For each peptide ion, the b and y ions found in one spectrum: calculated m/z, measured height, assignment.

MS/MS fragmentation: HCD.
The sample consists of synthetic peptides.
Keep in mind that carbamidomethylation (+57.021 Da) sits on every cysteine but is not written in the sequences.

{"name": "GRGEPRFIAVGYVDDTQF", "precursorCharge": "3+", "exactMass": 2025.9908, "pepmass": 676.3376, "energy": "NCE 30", "ms2": [[166.086, 28, "y1"], [214.130, 2, "b2"], [271.151, 1, "b3"], [294.145, 10, "y2"], [327.178, 2, "b6^2"], [395.193, 1, "y3"], [400.194, 14, "b4"], [400.712, 1, "b7^2"], [457.254, 4, "b8^2"], [492.772, 8, "b9^2"], [542.307, 19, "b10^2"], [570.817, 33, "b11^2"], [652.349, 90, "b12^2"], [653.348, 24, "b6"], [701.883, 64, "b13^2"], [759.397, 55, "b14^2"], [800.416, 1, "b7"], [816.910, 100, "b15^2"], [867.434, 27, "b16^2"], [931.463, 19, "b17^2"]]}

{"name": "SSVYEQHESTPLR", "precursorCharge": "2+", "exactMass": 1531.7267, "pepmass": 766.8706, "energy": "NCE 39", "ms2": [[175.071, 47, "b2"], [175.119, 76, "y1"], [274.140, 44, "b3"], [288.203, 5, "y2"], [385.256, 73, "y3"], [420.222, 39, "y7^2"], [437.203, 13, "b4"], [484.251, 3, "y8^2"], [486.303, 25, "y4"], [548.773, 5, "y9^2"], [566.246, 7, "b5"], [573.336, 100, "y5"], [630.304, 14, "y10^2"], [679.839, 3, "y11^2"], [702.378, 91, "y6"], [723.355, 2, "y12^2"], [831.363, 4, "b7"], [839.437, 88, "y7"], [960.406, 4, "b8"], [967.496, 48, "y8"], [1047.438, 1, "b9"], [1096.538, 49, "y9"], [1148.485, 1, "b10"], [1259.601, 47, "y10"], [1358.670, 4, "y11"]]}

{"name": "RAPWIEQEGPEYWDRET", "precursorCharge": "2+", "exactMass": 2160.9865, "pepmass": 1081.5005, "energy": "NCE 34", "ms2": [[228.146, 33, "b2"], [405.209, 100, "y3"], [511.278, 14, "b4"], [520.236, 10, "y4"], [624.362, 17, "b5"], [647.315, 6, "b11^2"], [705.302, 4, "y11^2"], [706.315, 12, "y5"], [753.404, 43, "b6"], [821.886, 3, "b13^2"], [869.379, 30, "y6"], [881.463, 13, "b7"], [957.450, 32, "b15^2"], [967.931, 4, "y15^2"], [1010.505, 53, "b8"], [1021.971, 24, "b16^2"], [1067.527, 24, "b9"], [1095.474, 14, "y8"], [1152.496, 53, "y9"], [1164.580, 3, "b10"], [1281.538, 10, "y10"], [1293.622, 43, "b11"], [1409.597, 15, "y11"], [1456.686, 17, "b12"], [1538.639, 13, "y12"], [1642.765, 6, "b13"], [1651.724, 12, "y13"], [1757.792, 33, "b14"], [1934.856, 17, "y15"]]}

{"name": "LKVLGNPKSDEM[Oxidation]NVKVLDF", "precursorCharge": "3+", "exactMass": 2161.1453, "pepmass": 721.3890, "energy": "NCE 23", "ms2": [[166.086, 8, "y1"], [242.186, 17, "b2"], [281.113, 5, "y2"], [341.255, 7, "b3"], [454.339, 3, "b4"], [526.809, 3, "b10^2"], [621.361, 2, "y5"], [721.869, 100, "b13^2"], [769.382, 5, "y13^2"], [771.403, 4, "b14^2"], [835.451, 2, "b15^2"], [854.914, 14, "y15^2"], [884.985, 5, "b16^2"], [911.456, 20, "y16^2"], [941.527, 4, "b17^2"], [960.990, 40, "y17^2"], [999.040, 4, "b18^2"]]}

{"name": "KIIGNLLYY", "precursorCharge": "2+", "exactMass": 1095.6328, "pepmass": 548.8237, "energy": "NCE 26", "ms2": [[182.081, 54, "y1"], [242.186, 1, "b2"], [320.213, 3, "b6^2"], [345.145, 61, "y2"], [355.270, 5, "b3"], [376.755, 6, "b7^2"], [412.292, 1, "b4"], [458.229, 2, "y3"], [458.287, 2, "b8^2"], [526.335, 4, "b5"], [571.313, 1, "y4"], [639.419, 29, "b6"], [742.377, 1, "y6"], [752.503, 100, "b7"], [855.461, 2, "y7"], [915.566, 59, "b8"]]}

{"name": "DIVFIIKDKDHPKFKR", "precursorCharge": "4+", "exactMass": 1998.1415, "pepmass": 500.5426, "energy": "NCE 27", "ms2": [[175.119, 2, "y1"], [229.118, 12, "b2"], [328.187, 2, "b3"], [338.219, 6, "y5^2"], [352.542, 1, "y8^3"], [390.884, 1, "y9^3"], [406.748, 4, "y6^2"], [433.582, 1, "y10^3"], [450.282, 1, "y3"], [464.262, 1, "y7^2"], [471.277, 2, "y11^3"], [475.255, 1, "b4"], [508.972, 8, "y12^3"], [528.309, 2, "y8^2"], [536.824, 1, "b9^2"], [557.995, 33, "y13^3"], [578.377, 1, "y4"], [585.823, 3, "y9^2"], [588.339, 1, "b5"], [591.017, 100, "y14^3"], [594.337, 1, "b10^2"], [609.017, 1, "b15^3"], [628.712, 1, "y15^3"], [649.870, 4, "y10^2"], [662.867, 1, "b11^2"], [675.430, 1, "y5"], [706.412, 4, "y11^2"], [762.954, 3, "y12^2"], [812.489, 1, "y6"], [836.488, 1, "y13^2"]]}

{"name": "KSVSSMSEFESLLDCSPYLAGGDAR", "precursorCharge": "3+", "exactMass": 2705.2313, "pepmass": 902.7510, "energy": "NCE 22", "ms2": [[123.582, 3, "y2^2"], [175.119, 9, "y1"], [246.156, 13, "y2"], [460.235, 38, "y9^2"], [475.226, 47, "y5"], [503.751, 15, "y10^2"], [546.263, 39, "y6"], [583.767, 12, "y11^2"], [620.307, 6, "b6"], [641.280, 7, "y12^2"], [656.808, 14, "b12^2"], [659.347, 14, "y7"], [697.822, 11, "y13^2"], [713.350, 14, "b13^2"], [770.864, 21, "b14^2"], [822.410, 16, "y8"], [836.382, 22, "b8"], [919.463, 100, "y9"], [1006.495, 35, "y10"], [1112.493, 12, "b10"], [1166.526, 22, "y11"], [1199.525, 9, "b11"], [1281.553, 33, "y12"], [1312.609, 16, "b12"], [1394.637, 12, "y13"], [1425.693, 8, "b13"], [1787.783, 6, "b16"]]}